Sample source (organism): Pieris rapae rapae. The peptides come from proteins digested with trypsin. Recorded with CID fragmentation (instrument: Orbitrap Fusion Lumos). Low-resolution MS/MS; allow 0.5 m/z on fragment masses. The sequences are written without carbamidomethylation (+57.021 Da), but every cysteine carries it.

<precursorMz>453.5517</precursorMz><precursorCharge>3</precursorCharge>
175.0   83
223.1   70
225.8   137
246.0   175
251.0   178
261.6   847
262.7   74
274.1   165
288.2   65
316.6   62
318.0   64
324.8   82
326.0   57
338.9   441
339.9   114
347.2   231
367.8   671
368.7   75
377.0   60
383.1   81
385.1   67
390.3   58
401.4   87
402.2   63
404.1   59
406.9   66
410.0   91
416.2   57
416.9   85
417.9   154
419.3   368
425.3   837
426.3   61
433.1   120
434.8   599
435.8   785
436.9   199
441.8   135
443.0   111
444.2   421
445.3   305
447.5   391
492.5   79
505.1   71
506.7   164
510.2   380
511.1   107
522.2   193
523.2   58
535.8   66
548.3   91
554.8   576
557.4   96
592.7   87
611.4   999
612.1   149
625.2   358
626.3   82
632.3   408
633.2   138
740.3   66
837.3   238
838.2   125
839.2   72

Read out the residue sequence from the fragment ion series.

A precursor at m/z 453.5517 with charge 3+ means a neutral mass of 1357.633 Da.

y series read C-terminus first; origin at water plus a proton (19.018):
y1 175.0: +156.0 = R
y2 246.0: +71.0 = A
y3 347.2: +101.2 = T
y4 510.2: +163.0 = Y
y5 625.2: +115.0 = D
y6 740.3: +115.1 = D
y7 837.3: +97.0 = P
Remaining mass between the last y ion and MH+: 521.3 = residues left unassigned

Stepping through the b ions from the N-terminus, beginning from a proton (1.007):
b2 251.0: +250.0 = possibly H + L/I, or S + Y
b4 522.2: +271.2 = possibly D + R

Reading, N- to C-terminus: <250.0><271.2>PDDYTAR (unresolved stretches are given as masses).

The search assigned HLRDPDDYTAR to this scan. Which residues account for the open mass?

The gap of 250.0 is HL, calculated 250.143.
The gap of 271.2 is RD, calculated 271.128.
Calculated mass 1357.637 Da; observed 1357.633 Da.

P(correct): 99%
Ions assigned:
- 175.0: y1
- 223.1: a2
- 246.0: y2
- 251.0: b2
- 261.6: b4 2+
- 347.2: y3
- 367.8: b6 2+
- 416.2: b7-H2O 2+
- 419.3: y7 2+
- 425.3: b7 2+
- 447.5: precursor-H2O 3+
- 505.1: b4-NH3
- 506.7: b8 2+
- 510.2: y4
- 511.1: y4 13C
- 522.2: b4
- 523.2: b4 13C
- 548.3: b9-H2O 2+
- 554.8: y9 2+
- 557.4: b9 2+
- 592.7: b10 2+
- 611.4: y10 2+
- 625.2: y5
- 626.3: y5 13C
- 740.3: y6
- 837.3: y7
- 838.2: y7 13C